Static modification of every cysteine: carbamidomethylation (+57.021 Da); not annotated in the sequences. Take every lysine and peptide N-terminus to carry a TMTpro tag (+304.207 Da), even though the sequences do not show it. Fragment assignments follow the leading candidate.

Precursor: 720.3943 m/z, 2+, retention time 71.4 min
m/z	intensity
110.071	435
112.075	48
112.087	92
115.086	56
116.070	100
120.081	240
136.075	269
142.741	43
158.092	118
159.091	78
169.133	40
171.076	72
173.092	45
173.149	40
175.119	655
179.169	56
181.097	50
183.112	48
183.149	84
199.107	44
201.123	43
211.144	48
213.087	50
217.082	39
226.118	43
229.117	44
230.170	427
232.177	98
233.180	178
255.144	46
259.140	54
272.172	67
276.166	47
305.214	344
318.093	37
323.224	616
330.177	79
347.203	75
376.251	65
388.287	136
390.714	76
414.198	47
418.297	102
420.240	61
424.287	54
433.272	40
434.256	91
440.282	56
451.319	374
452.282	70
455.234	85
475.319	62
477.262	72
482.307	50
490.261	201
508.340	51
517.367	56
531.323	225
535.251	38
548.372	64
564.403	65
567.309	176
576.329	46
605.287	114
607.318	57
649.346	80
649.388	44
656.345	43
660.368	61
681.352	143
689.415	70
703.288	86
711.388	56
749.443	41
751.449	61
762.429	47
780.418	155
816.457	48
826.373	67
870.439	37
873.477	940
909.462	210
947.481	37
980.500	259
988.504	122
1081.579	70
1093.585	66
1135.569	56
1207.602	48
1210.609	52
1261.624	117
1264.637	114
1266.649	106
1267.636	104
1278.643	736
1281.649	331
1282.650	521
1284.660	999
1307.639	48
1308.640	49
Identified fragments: R-17 immonium = 112.087; F immonium = 120.081; y1-17 = 158.092; y1 = 175.119; y2-17 = 259.140; y2 = 276.166; cleaved tag = 305.214; y3-17 = 330.177; y3 = 347.203; a1 = 424.287; b1 = 452.282; y5 = 531.323; b2 = 567.309; y6 = 660.368; b4 = 681.352; prec-18^2+ = 711.388; b5 = 780.418; y8 = 816.457; y9 = 873.477; b6 = 909.462; b7 = 980.500; y10 = 988.504; b8 = 1093.585
Assignment: FDGGVEAIATR (very strong)
Mods: only the fixed ones
Chemical formula: C57[13C]7H103N15[15N]2O20
Monoisotopic mass: 1438.7741 Da
Precursor error: -0.0 ppm
Bonds covered: 10 of 10
Order not shown by the fragments: none

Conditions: This sample is of Homo sapiens origin. The peptides come from proteins digested with trypsin. Data were collected with HCD fragmentation on Orbitrap Exploris 480.